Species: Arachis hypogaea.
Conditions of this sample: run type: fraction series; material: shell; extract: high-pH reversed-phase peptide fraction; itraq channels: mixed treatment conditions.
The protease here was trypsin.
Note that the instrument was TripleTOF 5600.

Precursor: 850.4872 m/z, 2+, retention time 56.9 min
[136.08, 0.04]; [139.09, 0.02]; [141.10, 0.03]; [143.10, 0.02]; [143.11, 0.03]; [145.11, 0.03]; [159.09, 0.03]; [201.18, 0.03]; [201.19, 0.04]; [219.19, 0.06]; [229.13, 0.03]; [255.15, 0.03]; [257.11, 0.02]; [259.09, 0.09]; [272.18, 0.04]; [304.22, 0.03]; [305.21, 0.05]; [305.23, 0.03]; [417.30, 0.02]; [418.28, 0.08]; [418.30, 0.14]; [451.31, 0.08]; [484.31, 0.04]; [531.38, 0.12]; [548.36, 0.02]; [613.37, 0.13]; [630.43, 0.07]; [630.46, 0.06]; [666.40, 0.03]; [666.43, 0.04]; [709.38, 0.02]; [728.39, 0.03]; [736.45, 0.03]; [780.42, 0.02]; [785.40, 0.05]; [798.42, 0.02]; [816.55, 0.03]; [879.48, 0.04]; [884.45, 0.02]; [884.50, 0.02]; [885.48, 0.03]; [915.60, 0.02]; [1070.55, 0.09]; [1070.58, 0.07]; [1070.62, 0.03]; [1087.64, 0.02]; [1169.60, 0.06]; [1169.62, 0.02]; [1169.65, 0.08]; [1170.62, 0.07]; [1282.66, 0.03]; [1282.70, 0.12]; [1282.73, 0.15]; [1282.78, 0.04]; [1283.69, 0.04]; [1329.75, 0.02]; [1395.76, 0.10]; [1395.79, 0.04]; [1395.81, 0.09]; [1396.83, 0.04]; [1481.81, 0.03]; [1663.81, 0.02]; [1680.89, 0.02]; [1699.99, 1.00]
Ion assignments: 159.09 -> immonium W, 255.15 -> y(2)-NH3, 272.18 -> y(2), 305.21 -> cleaved tag, 418.30 -> b(1), 531.38 -> b(2), 613.37 -> y(5), 630.46 -> b(3), 728.39 -> y(6), 785.40 -> y(7), 884.50 -> y(8), 915.60 -> b(5), 1070.55 -> y(9), 1087.64 -> b(7), 1169.62 -> y(10), 1282.70 -> y(11), 1329.75 -> b(9)
Top hit: [iTRAQ8plex]-ILVWVGDEIVPR [firm]
Calculated monoisotopic mass: 1698.9975 Da | Mass error: -22.2 ppm | Bonds covered: 9 of 11 | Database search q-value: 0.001 | Precursor neutral mass: 1698.960 Da | Order taken from the database: E8-I9, P11-R12